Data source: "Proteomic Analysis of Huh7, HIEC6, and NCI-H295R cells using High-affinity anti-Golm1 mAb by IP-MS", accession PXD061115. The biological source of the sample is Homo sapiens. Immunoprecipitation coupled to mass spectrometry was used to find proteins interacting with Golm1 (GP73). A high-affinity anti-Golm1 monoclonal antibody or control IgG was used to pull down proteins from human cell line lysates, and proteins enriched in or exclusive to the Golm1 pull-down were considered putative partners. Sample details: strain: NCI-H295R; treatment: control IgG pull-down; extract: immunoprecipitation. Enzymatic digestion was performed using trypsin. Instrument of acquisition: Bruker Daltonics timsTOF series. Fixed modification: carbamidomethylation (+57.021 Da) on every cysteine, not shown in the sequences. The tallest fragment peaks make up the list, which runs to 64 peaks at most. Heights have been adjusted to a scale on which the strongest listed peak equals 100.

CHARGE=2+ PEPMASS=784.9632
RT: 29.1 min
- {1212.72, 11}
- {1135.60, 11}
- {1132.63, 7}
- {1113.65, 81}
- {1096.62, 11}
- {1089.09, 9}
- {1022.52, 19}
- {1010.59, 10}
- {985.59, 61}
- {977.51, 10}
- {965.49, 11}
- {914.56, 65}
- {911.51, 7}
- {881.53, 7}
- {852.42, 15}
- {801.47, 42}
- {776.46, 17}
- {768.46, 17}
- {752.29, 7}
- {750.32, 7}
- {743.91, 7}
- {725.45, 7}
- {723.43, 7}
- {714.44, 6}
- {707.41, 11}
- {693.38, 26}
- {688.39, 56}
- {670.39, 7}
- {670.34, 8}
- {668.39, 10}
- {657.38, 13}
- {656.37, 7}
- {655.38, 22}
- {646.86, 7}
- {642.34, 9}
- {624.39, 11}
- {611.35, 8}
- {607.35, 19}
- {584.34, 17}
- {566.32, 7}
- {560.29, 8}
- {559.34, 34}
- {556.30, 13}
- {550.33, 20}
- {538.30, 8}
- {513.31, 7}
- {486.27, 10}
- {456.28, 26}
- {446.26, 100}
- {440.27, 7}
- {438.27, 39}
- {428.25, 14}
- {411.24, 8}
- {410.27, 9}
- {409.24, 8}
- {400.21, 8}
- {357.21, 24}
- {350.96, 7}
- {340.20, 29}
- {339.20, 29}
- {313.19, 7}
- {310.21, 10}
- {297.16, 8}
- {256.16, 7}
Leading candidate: VGVTVQALLELPTTK
Conf.: near certain
Not ruled out: none
Elemental formula: C71H125N17O22 | Calculated monoisotopic mass: 1567.9185 Da | Bond coverage: 9 of 14 | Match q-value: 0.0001 | Protein: Leucine-rich repeat and calponin homology domain-containing protein 2 (LRCH2, Q5VUJ6) | Precursor neutral mass: 1567.912 Da
Peaks accounted for:
256.16: b3
313.19: QAL internal
339.20: b4-H2O
357.21: b4
428.25: y4-H2O
438.27: b5-H2O
446.26: y4
456.28: b5
559.34: y5
566.32: b6-H2O
584.34: b6
655.38: b7
657.38: y12 2+
688.39: y6
768.46: b8
776.46: p-NH3 2+
801.47: y7
881.53: b9
914.56: y8
985.59: y9
1010.59: b10
1096.62: y10-NH3
1113.65: y10
1212.72: y11